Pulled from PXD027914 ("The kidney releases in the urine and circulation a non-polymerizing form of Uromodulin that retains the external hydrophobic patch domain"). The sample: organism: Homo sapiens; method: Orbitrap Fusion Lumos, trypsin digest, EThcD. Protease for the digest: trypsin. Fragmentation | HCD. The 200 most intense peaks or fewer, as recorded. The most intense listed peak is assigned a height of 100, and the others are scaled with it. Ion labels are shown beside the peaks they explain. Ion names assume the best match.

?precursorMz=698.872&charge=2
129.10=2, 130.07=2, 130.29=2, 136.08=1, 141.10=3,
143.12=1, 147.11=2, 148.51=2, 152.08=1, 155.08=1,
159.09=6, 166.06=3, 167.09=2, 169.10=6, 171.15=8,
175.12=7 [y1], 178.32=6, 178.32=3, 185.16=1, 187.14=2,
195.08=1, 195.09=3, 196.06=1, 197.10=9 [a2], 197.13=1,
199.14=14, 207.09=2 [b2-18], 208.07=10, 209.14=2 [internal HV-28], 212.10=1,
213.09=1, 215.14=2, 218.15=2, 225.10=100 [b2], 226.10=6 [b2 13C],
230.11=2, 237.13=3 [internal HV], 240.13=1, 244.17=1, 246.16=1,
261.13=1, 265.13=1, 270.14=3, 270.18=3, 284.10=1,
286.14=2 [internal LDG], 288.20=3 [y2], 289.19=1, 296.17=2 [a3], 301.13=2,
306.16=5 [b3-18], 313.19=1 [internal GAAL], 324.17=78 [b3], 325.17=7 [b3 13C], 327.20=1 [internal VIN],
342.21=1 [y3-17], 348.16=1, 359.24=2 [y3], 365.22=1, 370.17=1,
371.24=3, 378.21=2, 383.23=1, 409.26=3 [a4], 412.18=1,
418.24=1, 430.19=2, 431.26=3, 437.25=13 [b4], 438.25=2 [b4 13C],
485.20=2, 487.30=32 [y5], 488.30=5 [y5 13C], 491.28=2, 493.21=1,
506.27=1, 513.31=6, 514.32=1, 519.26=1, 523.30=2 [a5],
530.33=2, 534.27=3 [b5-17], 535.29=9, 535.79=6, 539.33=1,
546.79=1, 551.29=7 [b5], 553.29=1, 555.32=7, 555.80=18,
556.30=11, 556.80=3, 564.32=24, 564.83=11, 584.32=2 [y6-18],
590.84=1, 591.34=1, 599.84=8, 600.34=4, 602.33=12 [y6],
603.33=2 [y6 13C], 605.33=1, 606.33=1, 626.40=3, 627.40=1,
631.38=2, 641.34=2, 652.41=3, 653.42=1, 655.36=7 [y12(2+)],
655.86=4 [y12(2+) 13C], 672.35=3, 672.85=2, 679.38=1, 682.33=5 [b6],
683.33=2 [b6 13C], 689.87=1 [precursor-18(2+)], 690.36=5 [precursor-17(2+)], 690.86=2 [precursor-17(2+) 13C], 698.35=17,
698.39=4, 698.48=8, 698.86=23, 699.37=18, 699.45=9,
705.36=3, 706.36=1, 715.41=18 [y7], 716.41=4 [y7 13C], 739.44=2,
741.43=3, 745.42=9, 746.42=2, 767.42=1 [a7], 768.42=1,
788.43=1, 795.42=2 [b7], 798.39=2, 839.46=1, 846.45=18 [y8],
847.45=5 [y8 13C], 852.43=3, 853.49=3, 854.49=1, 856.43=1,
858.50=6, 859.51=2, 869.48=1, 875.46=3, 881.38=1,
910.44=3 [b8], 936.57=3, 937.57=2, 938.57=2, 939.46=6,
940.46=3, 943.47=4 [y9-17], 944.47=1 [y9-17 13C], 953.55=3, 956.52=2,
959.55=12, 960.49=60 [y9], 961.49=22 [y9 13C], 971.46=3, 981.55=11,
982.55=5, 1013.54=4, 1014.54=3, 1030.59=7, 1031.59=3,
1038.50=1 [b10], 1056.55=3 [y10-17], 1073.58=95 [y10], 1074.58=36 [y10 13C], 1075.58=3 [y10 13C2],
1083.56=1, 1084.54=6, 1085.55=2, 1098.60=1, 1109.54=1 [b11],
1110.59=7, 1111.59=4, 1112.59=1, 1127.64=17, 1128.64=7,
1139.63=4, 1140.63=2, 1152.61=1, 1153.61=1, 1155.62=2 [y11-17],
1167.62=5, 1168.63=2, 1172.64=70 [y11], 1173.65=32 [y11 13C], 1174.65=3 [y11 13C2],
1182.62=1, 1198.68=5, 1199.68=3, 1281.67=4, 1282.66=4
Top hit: SHVINMLDGAALR, firm
Formula: C59H101N19O18S
Share of listed intensity explained: 57%
Bond coverage: 11 of 12
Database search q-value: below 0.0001